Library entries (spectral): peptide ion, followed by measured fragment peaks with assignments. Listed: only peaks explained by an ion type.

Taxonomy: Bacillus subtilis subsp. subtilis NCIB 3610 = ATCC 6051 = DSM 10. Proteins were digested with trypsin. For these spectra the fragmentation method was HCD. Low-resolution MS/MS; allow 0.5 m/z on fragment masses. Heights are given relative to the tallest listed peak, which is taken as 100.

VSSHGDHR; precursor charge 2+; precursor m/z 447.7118
#1 256.16;2 b3-18
#2 311.24;28 y5^2
#3 312.19;100 y2
#4 354.73;23 y6^2
#5 383.12;8 a4
#6 393.00;2 b4-18
#7 398.36;42 y7^2
#8 411.06;5 b4
#9 412.14;2 b4 isotope
#10 427.13;2 y3
#11 438.82;15 prec-18^2
#12 466.17;3 y4-18
#13 484.14;37 y4
#14 485.13;6 y4 isotope
#15 565.19;4 b6-18
#16 583.15;32 b6
#17 584.22;9 b6 isotope
#18 621.16;10 y5
#19 622.30;2 y5 isotope
#20 708.19;12 y6
#21 709.30;2 y6 isotope
#22 720.19;2 b7
#23 795.14;10 y7
#24 796.22;2 y7 isotope
Posterior probability: 99%